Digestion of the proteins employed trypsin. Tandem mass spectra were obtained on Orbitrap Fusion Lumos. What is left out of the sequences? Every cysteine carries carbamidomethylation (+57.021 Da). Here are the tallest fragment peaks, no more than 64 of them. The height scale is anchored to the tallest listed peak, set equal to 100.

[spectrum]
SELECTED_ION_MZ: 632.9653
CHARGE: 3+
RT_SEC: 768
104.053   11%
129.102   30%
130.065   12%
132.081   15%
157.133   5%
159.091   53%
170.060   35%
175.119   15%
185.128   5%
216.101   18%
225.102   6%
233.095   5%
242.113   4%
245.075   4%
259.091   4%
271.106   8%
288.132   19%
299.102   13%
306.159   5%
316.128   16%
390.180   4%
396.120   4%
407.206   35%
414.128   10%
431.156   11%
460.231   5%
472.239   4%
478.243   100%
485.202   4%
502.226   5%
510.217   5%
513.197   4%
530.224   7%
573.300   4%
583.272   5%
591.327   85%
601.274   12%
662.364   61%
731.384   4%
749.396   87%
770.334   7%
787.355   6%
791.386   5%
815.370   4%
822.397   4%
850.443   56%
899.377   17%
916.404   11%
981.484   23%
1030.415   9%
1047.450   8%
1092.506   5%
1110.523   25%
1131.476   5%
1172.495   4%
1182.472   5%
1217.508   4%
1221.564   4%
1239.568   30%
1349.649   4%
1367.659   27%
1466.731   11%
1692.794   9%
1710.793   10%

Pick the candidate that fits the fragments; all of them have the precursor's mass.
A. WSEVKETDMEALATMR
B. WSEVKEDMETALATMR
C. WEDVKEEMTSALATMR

The peptide is WEDVKEEMTSALATMR (C).

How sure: 99%
Fragment ions: 175.119 y1, 306.159 y2, 407.206 y3, 478.243 y4, 591.327 y5, 662.364 y6, 749.396 y7, 850.443 y8, 981.484 y9, 1110.523 y10, 1239.568 y11, 1367.659 y12, 1466.731 y13, 791.386 y14^2, 1710.793 y15, 316.128 b2, 431.156 b3, 530.224 b4, 787.355 b6, 916.404 b7, 1047.450 b8, 390.180 y3-NH3, 460.231 y4-H2O, 731.384 y7-H2O, 1092.506 y10-H2O, 1221.564 y11-H2O, 1349.649 y12-H2O, 1692.794 y15-H2O, 770.334 b6-NH3, 899.377 b7-NH3, 1030.415 b8-NH3, 1217.508 b10-H2O, 288.132 a2, 502.226 a4, 157.133 internal-AL-CO, 185.128 internal-AL, 233.095 internal-MT, 245.075 internal-ED, 259.091 internal-EE, 472.239 internal-EDVK, 104.053 imm(M), 159.091 imm(W)